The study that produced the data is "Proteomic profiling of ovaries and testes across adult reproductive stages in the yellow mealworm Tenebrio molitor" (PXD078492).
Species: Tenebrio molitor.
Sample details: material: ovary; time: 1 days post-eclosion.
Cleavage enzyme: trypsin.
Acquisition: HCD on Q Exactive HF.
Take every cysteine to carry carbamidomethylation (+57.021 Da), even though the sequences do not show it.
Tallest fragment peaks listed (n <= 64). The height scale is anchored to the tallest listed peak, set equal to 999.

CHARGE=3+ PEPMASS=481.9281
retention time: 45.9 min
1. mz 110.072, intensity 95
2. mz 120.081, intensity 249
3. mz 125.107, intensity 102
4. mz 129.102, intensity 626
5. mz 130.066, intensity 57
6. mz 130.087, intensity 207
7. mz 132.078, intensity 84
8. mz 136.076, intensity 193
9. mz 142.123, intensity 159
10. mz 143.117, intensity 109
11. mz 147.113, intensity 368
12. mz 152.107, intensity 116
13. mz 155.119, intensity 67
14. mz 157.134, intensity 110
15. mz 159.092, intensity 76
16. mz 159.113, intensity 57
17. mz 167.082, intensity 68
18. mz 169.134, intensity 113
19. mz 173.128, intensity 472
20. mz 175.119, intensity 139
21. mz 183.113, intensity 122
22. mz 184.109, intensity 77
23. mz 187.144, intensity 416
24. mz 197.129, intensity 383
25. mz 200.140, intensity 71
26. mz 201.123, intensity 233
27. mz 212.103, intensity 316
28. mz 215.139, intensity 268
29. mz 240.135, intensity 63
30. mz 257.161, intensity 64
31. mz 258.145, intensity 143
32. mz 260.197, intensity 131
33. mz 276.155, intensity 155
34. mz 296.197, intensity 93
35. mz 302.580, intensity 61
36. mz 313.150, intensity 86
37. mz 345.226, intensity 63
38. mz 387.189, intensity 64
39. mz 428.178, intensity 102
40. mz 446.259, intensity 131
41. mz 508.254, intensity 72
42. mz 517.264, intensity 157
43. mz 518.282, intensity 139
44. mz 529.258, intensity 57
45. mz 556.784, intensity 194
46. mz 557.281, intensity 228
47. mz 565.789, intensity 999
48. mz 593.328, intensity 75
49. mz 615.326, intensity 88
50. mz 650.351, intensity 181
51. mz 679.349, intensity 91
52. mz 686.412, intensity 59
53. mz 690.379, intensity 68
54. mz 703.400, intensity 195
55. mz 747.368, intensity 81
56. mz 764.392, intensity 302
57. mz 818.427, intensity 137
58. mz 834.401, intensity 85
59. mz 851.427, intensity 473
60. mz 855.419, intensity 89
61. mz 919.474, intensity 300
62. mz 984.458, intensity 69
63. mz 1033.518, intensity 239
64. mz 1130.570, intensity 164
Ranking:
  LTVPNTDGKLEEK (99%)
Modified residues: none
Chemical formula: C62H106N16O23
Calculated mass: 1442.7617 Da
Error: +0.6 ppm
Share of listed intensity explained: 56%
Bonds covered: 9 of 12
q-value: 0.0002
Protein: Sex-regulated protein janus-A (GEV33_008263, A0A8J6HHM9)
Taxon: Tenebrio molitor
Neutral mass: 1442.762 Da
Stretches of unproven order: L1-T2, G8-K9, L10-E11
Labelled peaks: y_10²⁺ = 565.789 | y_1-H2O = 129.102 | a_2 = 187.144 | b_2-H2O = 197.129 | y_1 = 147.113 | PN internal = 212.103 | y_8 = 919.474 | b_2 = 215.139 | y_9 = 1033.518 | y_10-NH3²⁺ = 557.281 | y_1-NH3 = 130.087 | y_6 = 703.400 | y_10-H2O²⁺ = 556.784 | y_10 = 1130.570 | y_9²⁺ = 517.264 | y_2 = 276.155 | y_2-H2O = 258.145 | y_4 = 518.282 | y_7 = 818.427 | PNTD internal = 428.178 | b_3-H2O = 296.197 | y_11²⁺ = 615.326 | PNT internal = 313.150 | PN-CO internal = 184.109 | y_9-H2O²⁺ = 508.254 | y_3-H2O = 387.189
Probably mixed in: LSNGFGEIK [z=2] - b_2 = 201.123 | y_2 = 260.197 | y_4 = 446.259 | y_5 = 593.328 | y_6 = 650.351 | y_7 = 764.392 | y_8 = 851.427